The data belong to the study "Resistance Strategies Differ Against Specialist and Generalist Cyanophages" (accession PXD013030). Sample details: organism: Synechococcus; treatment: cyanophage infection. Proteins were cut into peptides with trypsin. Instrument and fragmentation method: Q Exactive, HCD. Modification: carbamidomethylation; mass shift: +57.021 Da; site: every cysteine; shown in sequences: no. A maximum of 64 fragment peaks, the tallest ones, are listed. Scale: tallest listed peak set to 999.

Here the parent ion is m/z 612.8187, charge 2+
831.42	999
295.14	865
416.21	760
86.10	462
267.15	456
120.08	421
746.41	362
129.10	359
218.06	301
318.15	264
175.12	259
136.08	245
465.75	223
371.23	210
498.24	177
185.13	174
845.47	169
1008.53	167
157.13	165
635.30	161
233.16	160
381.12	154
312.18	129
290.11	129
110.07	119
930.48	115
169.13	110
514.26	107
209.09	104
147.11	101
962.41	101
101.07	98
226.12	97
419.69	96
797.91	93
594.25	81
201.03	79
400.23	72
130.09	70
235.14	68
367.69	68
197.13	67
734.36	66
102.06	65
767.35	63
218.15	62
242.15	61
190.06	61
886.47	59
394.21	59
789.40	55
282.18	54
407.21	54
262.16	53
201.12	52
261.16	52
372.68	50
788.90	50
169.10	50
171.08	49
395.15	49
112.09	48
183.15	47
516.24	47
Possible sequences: {"FFVPVHGEHR": "99%"}
Molecular formula: C58H81N17O13; Calculated mass: 1223.6200 Da; Precursor error: +2.3 ppm; Matched intensity: 52%; Bond coverage: 7 of 9; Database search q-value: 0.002; Observed mass: 1223.623 Da; Residues the ladder does not order: G7-E8
Peak annotations:
m/z 102.06: imm. E
m/z 110.07: imm. H
m/z 112.09: imm. R-NH3
m/z 120.08: imm. F
m/z 169.13: internal VP-CO
m/z 175.12: y(1)
m/z 197.13: internal VP
m/z 267.15: a(2)
m/z 295.14: b(2)
m/z 312.18: y(2)
m/z 318.15: y(5) 2+
m/z 367.69: y(6) 2+
m/z 394.21: b(3)
m/z 407.21: y(7)-H2O 2+
m/z 416.21: y(7) 2+
m/z 465.75: y(8) 2+
m/z 498.24: y(4)
m/z 635.30: y(5)
m/z 734.36: y(6)
m/z 831.42: y(7)
m/z 930.48: y(8)
Probably mixed in: GCYVGQETLAK, charge 2, m/z 613.30; its peaks: y(1) 147.11, b(2) 218.06, y(2) 218.15, b(3) 381.12, y(7) 746.41, y(8) 845.47, y(9) 1008.53